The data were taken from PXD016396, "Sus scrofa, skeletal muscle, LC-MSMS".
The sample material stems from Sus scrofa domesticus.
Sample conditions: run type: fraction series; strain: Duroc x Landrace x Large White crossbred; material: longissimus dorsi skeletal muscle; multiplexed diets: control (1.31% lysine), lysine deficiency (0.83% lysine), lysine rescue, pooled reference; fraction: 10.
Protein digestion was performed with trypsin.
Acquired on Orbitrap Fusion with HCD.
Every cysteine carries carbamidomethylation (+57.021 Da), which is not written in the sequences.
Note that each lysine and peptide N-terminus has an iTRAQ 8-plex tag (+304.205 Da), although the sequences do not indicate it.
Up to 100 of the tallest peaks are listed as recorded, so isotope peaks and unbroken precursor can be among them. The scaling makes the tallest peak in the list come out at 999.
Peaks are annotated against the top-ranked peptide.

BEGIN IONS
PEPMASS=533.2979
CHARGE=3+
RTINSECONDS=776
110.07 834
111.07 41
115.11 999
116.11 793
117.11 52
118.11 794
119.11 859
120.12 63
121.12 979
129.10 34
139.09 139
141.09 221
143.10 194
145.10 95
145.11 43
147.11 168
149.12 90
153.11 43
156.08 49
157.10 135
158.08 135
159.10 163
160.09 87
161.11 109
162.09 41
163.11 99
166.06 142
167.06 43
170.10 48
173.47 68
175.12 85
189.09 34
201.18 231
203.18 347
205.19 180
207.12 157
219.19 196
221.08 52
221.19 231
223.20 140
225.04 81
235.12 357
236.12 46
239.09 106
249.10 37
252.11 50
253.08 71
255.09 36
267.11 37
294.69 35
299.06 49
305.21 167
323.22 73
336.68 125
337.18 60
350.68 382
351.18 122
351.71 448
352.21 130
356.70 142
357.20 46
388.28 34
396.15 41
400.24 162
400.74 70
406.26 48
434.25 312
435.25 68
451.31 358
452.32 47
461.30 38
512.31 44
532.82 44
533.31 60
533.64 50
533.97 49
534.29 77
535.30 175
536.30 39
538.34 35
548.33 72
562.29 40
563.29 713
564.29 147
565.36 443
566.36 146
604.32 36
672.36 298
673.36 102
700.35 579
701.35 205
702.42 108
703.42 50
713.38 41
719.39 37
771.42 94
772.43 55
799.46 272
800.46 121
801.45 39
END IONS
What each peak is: 451.31 is y1, 565.36 is y2, 702.42 is y3, 351.71 is y3++, 799.46 is y4, 400.24 is y4++, 434.25 is b1, 563.29 is b2, 700.35 is b3, 350.68 is b3++, 548.33 is y2-NH3, 406.26 is a1, 535.30 is a2, 672.36 is a3, 207.12 is int(PH-CO), 235.12 is int(PH), 252.11 is int(HN), 110.07 is imm(H), 115.11 is tag reporter, 116.11 is tag reporter, 117.11 is tag reporter, 118.11 is tag reporter, 119.11 is tag reporter, 120.12 is tag reporter, 121.12 is tag reporter, 111.07 is imm(H) M+1, 236.12 is int(PH) M+1, 351.18 is b3++ M+1, 352.21 is y3++ M+1, 400.74 is y4++ M+1, 435.25 is b1 M+1, 452.32 is y1 M+1, 536.30 is a2 M+1, 564.29 is b2 M+1, 566.36 is y2 M+1, 673.36 is a3 M+1, 701.35 is b3 M+1, 800.46 is y4 M+1
Top candidate: EEHVPHNK
How sure: 99%
Modified residues: only the fixed ones
Elemental formula: C56[13C]14H112N20[15N]2O20
Theoretical neutral mass: 1596.8834 Da
Precursor error: -7.2 ppm
Cleavages seen: 7 of 7
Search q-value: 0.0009
Precursor neutral mass: 1596.872 Da
Order not shown by the fragments: none